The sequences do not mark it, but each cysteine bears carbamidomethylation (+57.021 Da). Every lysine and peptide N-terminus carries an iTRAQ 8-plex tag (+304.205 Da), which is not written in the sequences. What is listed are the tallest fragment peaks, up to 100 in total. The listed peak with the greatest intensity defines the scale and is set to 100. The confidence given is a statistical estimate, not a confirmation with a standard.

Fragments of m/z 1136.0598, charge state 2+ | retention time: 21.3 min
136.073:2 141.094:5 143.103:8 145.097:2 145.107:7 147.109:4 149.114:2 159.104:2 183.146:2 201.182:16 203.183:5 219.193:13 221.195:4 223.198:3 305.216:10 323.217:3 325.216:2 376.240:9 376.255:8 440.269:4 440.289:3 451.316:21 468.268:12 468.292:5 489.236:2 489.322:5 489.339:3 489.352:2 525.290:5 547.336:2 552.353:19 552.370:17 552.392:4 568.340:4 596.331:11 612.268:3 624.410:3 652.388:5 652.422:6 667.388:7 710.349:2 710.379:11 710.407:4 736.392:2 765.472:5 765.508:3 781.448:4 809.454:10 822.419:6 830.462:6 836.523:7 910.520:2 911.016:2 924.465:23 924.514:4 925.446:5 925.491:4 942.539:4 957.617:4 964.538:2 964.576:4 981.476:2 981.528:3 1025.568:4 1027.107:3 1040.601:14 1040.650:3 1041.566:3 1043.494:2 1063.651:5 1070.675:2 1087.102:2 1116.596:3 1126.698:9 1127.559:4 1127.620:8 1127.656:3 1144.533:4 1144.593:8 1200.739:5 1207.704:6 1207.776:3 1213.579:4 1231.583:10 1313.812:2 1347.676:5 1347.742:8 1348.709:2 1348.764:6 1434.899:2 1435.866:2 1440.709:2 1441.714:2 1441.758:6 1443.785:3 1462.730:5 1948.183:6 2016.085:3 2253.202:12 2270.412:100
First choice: YGANVDGYSPIYDTK (prob. 99%)
Modifications: only the fixed ones; Formula: C89[13C]14H155N23[15N]2O32; Theoretical neutral mass: 2270.1680 Da; Precursor mass error: -27.7 ppm; Matched intensity: 29%; Backbone bonds with an ion: 13 of 14; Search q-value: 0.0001; From protein: Photosystem II 10 kDa polypeptide, chloroplastic (Ahy_A07g036897, A0A445CH92); Position in protein: 83-97; Observed mass: 2270.105 Da; Stretches of unproven order: P10-I11
Assigned peaks: 451.32 is y_1, 552.37 is y_2, 667.39 is y_3, 830.46 is y_4, 1040.60 is y_6, 1127.62 is y_7, 1462.73 is y_10, 468.27 is b_1, 525.29 is b_2, 596.33 is b_3, 710.38 is b_4, 809.45 is b_5, 924.47 is b_6, 981.48 is b_7, 1231.58 is b_9, 1441.71 is b_11, 1213.58 is b_9-H2O, 440.29 is a_1, 568.34 is a_3, 781.45 is a_5, 1127.56 is precursor-NH3(2+), 136.07 is Imm-Y

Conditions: The specimen is from Arachis hypogaea. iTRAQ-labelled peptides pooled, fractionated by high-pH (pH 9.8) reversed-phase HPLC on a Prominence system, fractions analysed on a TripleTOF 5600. Sample details: run type: fraction series; material: shell; extract: high-pH reversed-phase peptide fraction; itraq channels: mixed treatment conditions. Cleavage enzyme: trypsin. Source instrument: TripleTOF 5600.